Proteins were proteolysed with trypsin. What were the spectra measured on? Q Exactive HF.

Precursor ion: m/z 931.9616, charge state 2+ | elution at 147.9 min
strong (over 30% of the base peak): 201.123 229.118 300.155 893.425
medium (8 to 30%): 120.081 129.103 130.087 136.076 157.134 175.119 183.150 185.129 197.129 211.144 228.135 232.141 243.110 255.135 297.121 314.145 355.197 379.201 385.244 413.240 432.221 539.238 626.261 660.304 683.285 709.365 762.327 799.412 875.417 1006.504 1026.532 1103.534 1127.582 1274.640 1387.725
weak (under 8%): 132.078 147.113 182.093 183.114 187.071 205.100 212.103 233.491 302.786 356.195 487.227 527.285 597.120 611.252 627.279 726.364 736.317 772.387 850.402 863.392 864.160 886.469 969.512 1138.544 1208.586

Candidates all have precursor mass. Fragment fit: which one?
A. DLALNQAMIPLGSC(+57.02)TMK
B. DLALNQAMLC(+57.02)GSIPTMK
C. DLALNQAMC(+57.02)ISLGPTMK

(A)
Series b and y, matched ions: 12 for A, 10 for B and 9 for C.

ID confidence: very strong, 99%
Peak labels: 129.103 y1-18, 130.087 y1-17, 147.113 y1, 157.134 internal LA-28, 183.150 internal IP-28, 185.129 internal LA, 201.123 a2, 211.144 internal IP, 228.135 internal LN, 229.118 b2, 243.110 internal NQ, 300.155 b3, 314.145 internal NQA, 355.197 internal PLGS, 356.195 internal LNQ, 379.201 y3, 385.244 a4, 413.240 b4, 527.285 b5, 539.238 y4, 626.261 y5, 660.304 y12-17(2+), 683.285 y6, 875.417 y8-18, 893.425 y8, 1006.504 y9, 1208.586 y11